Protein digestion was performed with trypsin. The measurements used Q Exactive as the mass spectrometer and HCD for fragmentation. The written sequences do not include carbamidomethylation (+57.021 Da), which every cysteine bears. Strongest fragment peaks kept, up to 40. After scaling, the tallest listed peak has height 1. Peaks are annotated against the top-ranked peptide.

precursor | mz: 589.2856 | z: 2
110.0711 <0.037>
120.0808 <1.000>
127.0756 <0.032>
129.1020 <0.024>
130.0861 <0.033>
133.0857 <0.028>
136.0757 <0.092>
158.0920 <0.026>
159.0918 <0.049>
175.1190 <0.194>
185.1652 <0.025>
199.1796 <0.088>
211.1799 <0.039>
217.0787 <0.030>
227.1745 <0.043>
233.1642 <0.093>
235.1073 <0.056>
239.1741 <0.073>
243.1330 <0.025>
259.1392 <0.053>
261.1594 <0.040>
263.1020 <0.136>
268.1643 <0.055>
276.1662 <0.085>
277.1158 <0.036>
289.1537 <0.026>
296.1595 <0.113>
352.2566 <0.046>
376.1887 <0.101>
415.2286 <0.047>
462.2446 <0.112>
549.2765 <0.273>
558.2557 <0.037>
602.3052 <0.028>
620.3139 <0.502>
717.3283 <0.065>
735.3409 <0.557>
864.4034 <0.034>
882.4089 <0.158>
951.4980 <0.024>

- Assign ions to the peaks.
  175.1190 → y1+ +R
276.1662 → y2+ +T
462.2446 → y3+ +W
549.2765 → y4+ +S
620.3139 → y5+ +A
735.3409 → y6+ +D
882.4089 → y7+ +F
296.1595 → b3+ +(pyro)-QAL
558.2557 → b5+ +FD
158.0920 → y1-NH3+
259.1392 → y2-NH3+
602.3052 → y5-H2O+
717.3283 → y6-H2O+
864.4034 → y7-H2O+
268.1643 → a3+
233.1642 → internal LF-CO
235.1073 → internal FD-CO
261.1594 → internal LF
263.1020 → internal FD
376.1887 → internal LFD
120.0808 → immonium F
159.0918 → immonium W

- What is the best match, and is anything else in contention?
  1) (pyro)-QALFDASWTR (confidence 99%)